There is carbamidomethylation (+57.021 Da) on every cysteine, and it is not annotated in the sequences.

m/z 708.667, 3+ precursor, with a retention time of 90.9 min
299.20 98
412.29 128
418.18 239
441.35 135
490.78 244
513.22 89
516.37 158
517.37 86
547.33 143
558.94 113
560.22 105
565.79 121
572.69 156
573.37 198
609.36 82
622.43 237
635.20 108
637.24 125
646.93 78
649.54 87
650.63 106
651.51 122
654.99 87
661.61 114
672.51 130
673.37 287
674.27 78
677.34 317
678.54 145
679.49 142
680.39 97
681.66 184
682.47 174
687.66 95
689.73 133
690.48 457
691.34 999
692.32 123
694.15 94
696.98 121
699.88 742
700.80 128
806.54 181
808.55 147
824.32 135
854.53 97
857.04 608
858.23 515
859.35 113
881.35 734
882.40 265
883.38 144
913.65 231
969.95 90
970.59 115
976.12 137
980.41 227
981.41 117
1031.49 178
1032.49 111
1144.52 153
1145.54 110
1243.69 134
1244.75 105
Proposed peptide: GQLITGM(ox)DQALVGM(ox)CVNER, very strong
Modified residues: oxidation on M7 and oxidation on M14 | Chemical formula: C85H146N26O31S3 | Calculated monoisotopic mass: 2122.9809 Da | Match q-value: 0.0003 | Source protein: Peptidyl-prolyl cis-trans isomerase FKBP9 (FKBP9, O95302) | Location: 88-106 | Residues the ladder does not order: G1-Q2, G6-D8, Q9-A10, C15-V16, N17-R19
Identified fragments: b3 299.20; b4 412.29; y3 418.18; y7²⁺ 441.35; y8²⁺ 490.78; b5 513.22; b10²⁺ 516.37; y9²⁺ 547.33; b11²⁺ 572.69; b12²⁺ 622.43; y11²⁺ 646.93; y5 677.34; y14²⁺ 806.54; y6 824.32; y15²⁺ 857.04; y7 881.35; y7+i 882.40; y16²⁺ 913.65; y17²⁺ 969.95; y8 980.41; y8+i 981.41; b10 1031.49; b10+i 1032.49; b11 1144.52; b11+i 1145.54; b12 1243.69; b12+i 1244.75

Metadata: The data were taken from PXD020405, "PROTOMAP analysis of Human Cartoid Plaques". Sample from Homo sapiens. Sample conditions: material: carotid atherosclerotic plaque tissue; clinical group: carotid atherosclerosis; method: SDS-PAGE in-gel tryptic digest, label-free LC-MS/MS; fraction: gel band 8. The digestion used trypsin. Precursors were fragmented using CID. Low-resolution MS/MS; allow 0.5 m/z on fragment masses.